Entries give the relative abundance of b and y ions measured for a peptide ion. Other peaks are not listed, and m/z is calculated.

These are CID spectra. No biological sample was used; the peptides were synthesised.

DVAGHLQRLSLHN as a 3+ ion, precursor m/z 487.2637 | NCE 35
mz 192.1055 intensity 1 [y3++]
mz 215.1026 intensity 15 [b2]
mz 270.1197 intensity 3 [y2]
mz 286.1397 intensity 2 [b3]
mz 292.1635 intensity 1 [y5++]
mz 297.1557 intensity 1 [b6++]
mz 343.1612 intensity 1 [b4]
mz 361.1850 intensity 1 [b7++]
mz 370.2141 intensity 1 [y6++]
mz 383.2037 intensity 1 [y3]
mz 434.2434 intensity 7 [y7++]
mz 439.2356 intensity 3 [b8++]
mz 470.2358 intensity 2 [y4]
mz 480.2201 intensity 2 [b5]
mz 490.7854 intensity 1 [y8++]
mz 495.7776 intensity 1 [b9++]
mz 539.2936 intensity 3 [b10++]
mz 559.3149 intensity 15 [y9++]
mz 583.3198 intensity 2 [y5]
mz 587.8256 intensity 26 [y10++]
mz 593.3042 intensity 2 [b6]
mz 595.8356 intensity 5 [b11++]
mz 623.3442 intensity 100 [y11++]
mz 664.3651 intensity 10 [b12++]
mz 721.3628 intensity 1 [b7]
mz 739.4210 intensity 1 [y6]
mz 867.4796 intensity 1 [y7]
mz 877.4639 intensity 1 [b8]
mz 980.5636 intensity 1 [y8]
mz 990.5479 intensity 1 [b9]
mz 1077.5800 intensity 1 [b10]
mz 1174.6439 intensity 1 [y10]
mz 1190.6641 intensity 1 [b11]

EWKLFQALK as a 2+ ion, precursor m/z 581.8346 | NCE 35
mz 230.1499 intensity 1 [y4++]
mz 260.1969 intensity 4 [y2]
mz 279.1577 intensity 1 [b4++]
mz 316.1292 intensity 5 [b2]
mz 331.2340 intensity 7 [y3]
mz 352.6920 intensity 1 [b5++]
mz 360.2262 intensity 1 [y6++]
mz 416.7213 intensity 1 [b6++]
mz 424.2737 intensity 15 [y7++]
mz 444.2242 intensity 4 [b3]
mz 452.2398 intensity 1 [b7++]
mz 459.2926 intensity 11 [y4]
mz 517.3133 intensity 100 [y8++]
mz 557.3082 intensity 8 [b4]
mz 606.3610 intensity 56 [y5]
mz 704.3766 intensity 3 [b5]
mz 719.4450 intensity 58 [y6]
mz 832.4352 intensity 1 [b6]
mz 847.5400 intensity 26 [y7]
mz 903.4723 intensity 2 [b7]
mz 1016.5564 intensity 7 [b8]
mz 1033.6193 intensity 1 [y8]

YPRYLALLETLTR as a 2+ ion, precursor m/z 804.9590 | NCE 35
mz 261.1234 intensity 1 [b2]
mz 276.1666 intensity 3 [y2]
mz 389.2507 intensity 5 [y3]
mz 417.2245 intensity 12 [b3]
mz 439.2502 intensity 3 [b7++]
mz 458.7767 intensity 1 [y8++]
mz 490.2984 intensity 67 [y4]
mz 495.7922 intensity 1 [b8++]
mz 515.3188 intensity 1 [y9++]
mz 560.3135 intensity 2 [b9++]
mz 580.2878 intensity 5 [b4]
mz 610.8373 intensity 4 [b10++]
mz 619.3409 intensity 13 [y5]
mz 674.9010 intensity 100 [y11++]
mz 693.3719 intensity 9 [b5]
mz 717.9032 intensity 2 [b12++]
mz 723.4274 intensity 23 [y12++]
mz 732.4250 intensity 24 [y6]
mz 764.4090 intensity 14 [b6]
mz 845.5091 intensity 24 [y7]
mz 877.4930 intensity 28 [b7]
mz 916.5462 intensity 46 [y8]
mz 990.5771 intensity 27 [b8]
mz 1029.6302 intensity 38 [y9]
mz 1119.6198 intensity 86 [b9]
mz 1192.6936 intensity 90 [y10]
mz 1220.6674 intensity 13 [b10]
mz 1333.7515 intensity 12 [b11]
mz 1348.7947 intensity 2 [y11]
mz 1434.7991 intensity 17 [b12]

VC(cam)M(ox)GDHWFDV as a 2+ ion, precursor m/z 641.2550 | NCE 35
mz 233.1132 intensity 8 [y2]
mz 260.1064 intensity 6 [b2]
mz 352.1635 intensity 1 [y5++]
mz 358.6282 intensity 1 [b6++]
mz 380.1816 intensity 2 [y3]
mz 407.1418 intensity 2 [b3]
mz 409.6770 intensity 1 [y6++]
mz 451.6678 intensity 4 [b7++]
mz 464.1632 intensity 1 [b4]
mz 511.7055 intensity 18 [y8++]
mz 525.2020 intensity 13 [b8++]
mz 566.2609 intensity 3 [y4]
mz 579.1901 intensity 4 [b5]
mz 582.7155 intensity 100 [b9++]
mz 591.7208 intensity 15 [y9++]
mz 703.3198 intensity 3 [y5]
mz 716.2491 intensity 5 [b6]
mz 818.3468 intensity 3 [y6]
mz 875.3682 intensity 7 [y7]
mz 902.3284 intensity 10 [b7]
mz 1022.4036 intensity 16 [y8]
mz 1049.3967 intensity 25 [b8]
mz 1164.4237 intensity 4 [b9]
mz 1182.4343 intensity 2 [y9]

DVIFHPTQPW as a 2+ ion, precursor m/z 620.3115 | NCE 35
mz 205.0972 intensity 3 [y1]
mz 215.1026 intensity 3 [b2]
mz 302.1499 intensity 75 [y2]
mz 328.1867 intensity 4 [b3]
mz 355.1870 intensity 1 [b6++]
mz 383.1876 intensity 1 [y6++]
mz 430.2085 intensity 1 [y3]
mz 469.7402 intensity 1 [b8++]
mz 475.2551 intensity 2 [b4]
mz 513.2638 intensity 7 [y8++]
mz 518.2665 intensity 9 [b9++]
mz 531.2562 intensity 1 [y4]
mz 612.3140 intensity 6 [b5]
mz 628.3090 intensity 1 [y5]
mz 709.3668 intensity 1 [b6]
mz 765.3679 intensity 5 [y6]
mz 810.4145 intensity 3 [b7]
mz 912.4363 intensity 6 [y7]
mz 938.4730 intensity 100 [b8]
mz 1025.5204 intensity 4 [y8]
mz 1035.5258 intensity 1 [b9]
mz 1124.5887 intensity 1 [y9]

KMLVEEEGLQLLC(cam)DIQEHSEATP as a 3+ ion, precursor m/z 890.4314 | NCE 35
mz 288.1554 intensity 2 [y3]
mz 301.1725 intensity 1 [b5++]
mz 321.1481 intensity 1 [y6++]
mz 373.2268 intensity 2 [b3]
mz 417.1980 intensity 2 [y4]
mz 430.2151 intensity 1 [b7++]
mz 472.2952 intensity 6 [b4]
mz 504.2300 intensity 1 [y5]
mz 506.2407 intensity 2 [y9++]
mz 515.2679 intensity 1 [b9++]
mz 579.2972 intensity 4 [b10++]
mz 601.3378 intensity 4 [b5]
mz 635.8392 intensity 8 [b11++]
mz 641.2889 intensity 3 [y6]
mz 692.3812 intensity 14 [b12++]
mz 700.3115 intensity 4 [y12++]
mz 730.3804 intensity 5 [b6]
mz 756.8536 intensity 3 [y13++]
mz 770.3315 intensity 8 [y7]
mz 772.3965 intensity 11 [b13++]
mz 859.4230 intensity 24 [b7]
mz 877.4249 intensity 15 [y15++]
mz 916.4445 intensity 2 [b8]
mz 950.4814 intensity 10 [b16++]
mz 970.4569 intensity 2 [y17++]
mz 1011.4742 intensity 6 [y9]
mz 1015.0027 intensity 10 [b17++]
mz 1029.5286 intensity 6 [b9]
mz 1099.4995 intensity 2 [y19++]
mz 1126.5011 intensity 2 [y10]
mz 1157.5870 intensity 5 [b10]
mz 1191.5695 intensity 68 [b20++]
mz 1227.0880 intensity 100 [b21++]
mz 1270.6711 intensity 11 [b11]
mz 1286.5317 intensity 4 [y11]
mz 1383.7552 intensity 3 [b12]
mz 1399.6158 intensity 1 [y12]
mz 1512.6998 intensity 1 [y13]
mz 1543.7859 intensity 1 [b13]
mz 1640.7584 intensity 1 [y14]
mz 1658.8129 intensity 1 [b14]
mz 1771.8969 intensity 1 [b15]

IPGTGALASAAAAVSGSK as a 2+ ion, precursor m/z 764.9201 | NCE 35
mz 234.1448 intensity 1 [y2]
mz 268.1656 intensity 1 [b3]
mz 291.1663 intensity 2 [y3]
mz 369.2133 intensity 2 [b4]
mz 378.1983 intensity 13 [y4]
mz 381.2112 intensity 1 [y9++]
mz 426.2347 intensity 2 [b5]
mz 460.2458 intensity 1 [y11++]
mz 477.2667 intensity 7 [y5]
mz 497.2718 intensity 12 [b6]
mz 548.3038 intensity 9 [y6]
mz 552.3064 intensity 1 [y13++]
mz 610.3559 intensity 7 [b7]
mz 619.3409 intensity 12 [y7]
mz 631.3409 intensity 1 [y15++]
mz 659.8517 intensity 1 [y16++]
mz 681.3930 intensity 8 [b8]
mz 690.3781 intensity 18 [y8]
mz 708.3781 intensity 100 [y17++]
mz 768.4250 intensity 1 [b9]
mz 839.4622 intensity 4 [b10]
mz 848.4472 intensity 42 [y10]
mz 910.4993 intensity 4 [b11]
mz 919.4843 intensity 51 [y11]
mz 981.5364 intensity 4 [b12]
mz 1032.5684 intensity 28 [y12]
mz 1052.5735 intensity 4 [b13]
mz 1103.6055 intensity 8 [y13]
mz 1151.6418 intensity 4 [b14]
mz 1160.6270 intensity 16 [y14]
mz 1238.6740 intensity 1 [b15]
mz 1261.6747 intensity 4 [y15]
mz 1295.6954 intensity 1 [b16]
mz 1318.6962 intensity 11 [y16]
mz 1382.7274 intensity 1 [b17]
mz 1415.7489 intensity 1 [y17]

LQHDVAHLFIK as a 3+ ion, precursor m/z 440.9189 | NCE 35
mz 147.1128 intensity 2 [y1]
mz 190.1080 intensity 1 [b3++]
mz 204.1363 intensity 1 [y3++]
mz 242.1499 intensity 8 [b2]
mz 247.6215 intensity 1 [b4++]
mz 260.1969 intensity 3 [y2]
mz 297.1557 intensity 1 [b5++]
mz 329.2078 intensity 7 [y5++]
mz 332.6743 intensity 1 [b6++]
mz 364.7263 intensity 4 [y6++]
mz 379.2088 intensity 4 [b3]
mz 401.2037 intensity 12 [b7++]
mz 407.2653 intensity 7 [y3]
mz 414.2605 intensity 20 [y7++]
mz 457.7458 intensity 8 [b8++]
mz 471.7740 intensity 4 [y8++]
mz 494.2358 intensity 7 [b4]
mz 520.3494 intensity 13 [y4]
mz 531.2800 intensity 14 [b9++]
mz 540.3035 intensity 100 [y9++]
mz 587.8220 intensity 10 [b10++]
mz 593.3042 intensity 2 [b5]
mz 604.3328 intensity 3 [y10++]
mz 657.4083 intensity 5 [y5]
mz 664.3413 intensity 4 [b6]
mz 728.4454 intensity 2 [y6]
mz 801.4002 intensity 1 [b7]
mz 827.5138 intensity 2 [y7]
mz 914.4843 intensity 1 [b8]
mz 942.5407 intensity 2 [y8]
mz 1061.5527 intensity 1 [b9]
mz 1079.5996 intensity 1 [y9]

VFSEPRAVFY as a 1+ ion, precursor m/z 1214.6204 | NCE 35
mz 428.2180 intensity 1 [y3]
mz 463.2187 intensity 1 [b4]
mz 499.2551 intensity 1 [y4]
mz 560.2715 intensity 1 [b5]
mz 655.3562 intensity 1 [y5]
mz 716.3726 intensity 6 [b6]
mz 752.4090 intensity 100 [y6]
mz 787.4097 intensity 2 [b7]
mz 881.4516 intensity 1 [y7]
mz 886.4781 intensity 3 [b8]
mz 968.4836 intensity 2 [y8]
mz 1033.5465 intensity 12 [b9]
mz 1115.5520 intensity 1 [y9]

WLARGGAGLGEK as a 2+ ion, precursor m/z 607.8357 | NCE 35
mz 276.1554 intensity 6 [y2]
mz 287.6634 intensity 1 [y6++]
mz 300.1707 intensity 8 [b2]
mz 316.1741 intensity 1 [y7++]
mz 321.1795 intensity 1 [b6++]
mz 333.1768 intensity 33 [y3]
mz 344.6848 intensity 1 [y8++]
mz 371.2078 intensity 3 [b3]
mz 385.2088 intensity 1 [b8++]
mz 422.7354 intensity 2 [y9++]
mz 441.7509 intensity 3 [b9++]
mz 446.2609 intensity 11 [y4]
mz 458.2540 intensity 20 [y10++]
mz 470.2616 intensity 4 [b10++]
mz 503.2824 intensity 16 [y5]
mz 514.7960 intensity 20 [y11++]
mz 527.3089 intensity 25 [b4]
mz 534.7829 intensity 7 [b11++]
mz 574.3195 intensity 7 [y6]
mz 584.3303 intensity 6 [b5]
mz 631.3409 intensity 4 [y7]
mz 641.3518 intensity 8 [b6]
mz 688.3624 intensity 23 [y8]
mz 712.3889 intensity 23 [b7]
mz 769.4104 intensity 36 [b8]
mz 844.4636 intensity 8 [y9]
mz 882.4944 intensity 70 [b9]
mz 915.5007 intensity 48 [y10]
mz 939.5159 intensity 47 [b10]
mz 1028.5847 intensity 6 [y11]
mz 1068.5585 intensity 100 [b11]

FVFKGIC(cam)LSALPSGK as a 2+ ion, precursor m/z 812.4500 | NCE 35
mz 247.1441 intensity 3 [b2]
mz 291.1663 intensity 4 [y3]
mz 330.1898 intensity 1 [y7++]
mz 388.2191 intensity 61 [y4]
mz 394.2125 intensity 6 [b3]
mz 483.2675 intensity 2 [b8++]
mz 501.3031 intensity 13 [y5]
mz 522.3075 intensity 5 [b4]
mz 523.2892 intensity 1 [y10++]
mz 551.7999 intensity 1 [y11++]
mz 562.3021 intensity 1 [b10++]
mz 572.3402 intensity 10 [y6]
mz 579.3289 intensity 8 [b5]
mz 615.8474 intensity 30 [y12++]
mz 659.3723 intensity 21 [y7]
mz 667.3705 intensity 1 [b12++]
mz 689.3816 intensity 75 [y13++]
mz 692.4130 intensity 18 [b6]
mz 710.8865 intensity 1 [b13++]
mz 738.9158 intensity 9 [y14++]
mz 739.3972 intensity 9 [b14++]
mz 772.4564 intensity 13 [y8]
mz 852.4437 intensity 5 [b7]
mz 932.4870 intensity 37 [y9]
mz 965.5277 intensity 14 [b8]
mz 1045.5710 intensity 15 [y10]
mz 1052.5597 intensity 5 [b9]
mz 1102.5925 intensity 100 [y11]
mz 1123.5969 intensity 11 [b10]
mz 1230.6875 intensity 10 [y12]
mz 1236.6809 intensity 78 [b11]
mz 1333.7336 intensity 2 [b12]
mz 1377.7559 intensity 8 [y13]
mz 1420.7657 intensity 2 [b13]
mz 1476.8243 intensity 1 [y14]
mz 1477.7872 intensity 3 [b14]

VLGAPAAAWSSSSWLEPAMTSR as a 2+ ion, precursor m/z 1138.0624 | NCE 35
mz 341.2183 intensity 1 [b4]
mz 363.1987 intensity 3 [y3]
mz 438.2711 intensity 1 [b5]
mz 494.2391 intensity 3 [y4]
mz 509.3082 intensity 2 [b6]
mz 565.2762 intensity 1 [y5]
mz 580.3453 intensity 3 [b7]
mz 632.8032 intensity 1 [y11++]
mz 651.3824 intensity 5 [b8]
mz 662.3290 intensity 100 [y6]
mz 676.3192 intensity 1 [y12++]
mz 719.8352 intensity 1 [y13++]
mz 791.3716 intensity 45 [y7]
mz 812.8748 intensity 1 [y14++]
mz 837.4617 intensity 8 [b9]
mz 883.9120 intensity 1 [y16++]
mz 904.4557 intensity 24 [y8]
mz 919.4305 intensity 1 [y17++]
mz 924.4938 intensity 3 [b10]
mz 1011.5258 intensity 3 [b11]
mz 1031.9862 intensity 3 [y20++]
mz 1090.5350 intensity 18 [y9]
mz 1098.5579 intensity 3 [b12]
mz 1177.5670 intensity 15 [y10]
mz 1185.5898 intensity 3 [b13]
mz 1264.5990 intensity 13 [y11]
mz 1351.6311 intensity 17 [y12]
mz 1371.6692 intensity 7 [b14]
mz 1438.6631 intensity 33 [y13]
mz 1484.7533 intensity 17 [b15]
mz 1613.7958 intensity 42 [b16]
mz 1624.7424 intensity 23 [y14]
mz 1695.7795 intensity 13 [y15]
mz 1710.8486 intensity 1 [b17]
mz 1766.8167 intensity 6 [y16]
mz 1781.8857 intensity 2 [b18]
mz 1837.8538 intensity 1 [y17]
mz 1912.9261 intensity 4 [b19]
mz 1934.9065 intensity 9 [y18]

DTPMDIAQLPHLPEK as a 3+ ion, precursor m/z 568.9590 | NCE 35
mz 187.1077 intensity 1 [y3++]
mz 217.0819 intensity 6 [b2]
mz 276.1554 intensity 1 [y2]
mz 312.1792 intensity 1 [y5++]
mz 314.1347 intensity 1 [b3]
mz 360.7056 intensity 2 [y6++]
mz 373.2082 intensity 1 [y3]
mz 417.2476 intensity 4 [y7++]
mz 445.1751 intensity 2 [b4]
mz 481.2769 intensity 3 [y8++]
mz 486.2922 intensity 1 [y4]
mz 516.7955 intensity 19 [y9++]
mz 560.2021 intensity 2 [b5]
mz 573.3375 intensity 2 [y10++]
mz 623.3511 intensity 1 [y5]
mz 630.8510 intensity 12 [y11++]
mz 673.2861 intensity 2 [b6]
mz 696.3712 intensity 5 [y12++]
mz 715.3608 intensity 1 [b13++]
mz 720.4039 intensity 3 [y6]
mz 744.8976 intensity 100 [y13++]
mz 779.8821 intensity 1 [b14++]
mz 795.4214 intensity 1 [y14++]
mz 833.4880 intensity 1 [y7]
mz 872.3818 intensity 1 [b8]
mz 961.5466 intensity 1 [y8]
mz 1032.5836 intensity 1 [y9]
mz 1332.6616 intensity 1 [b12]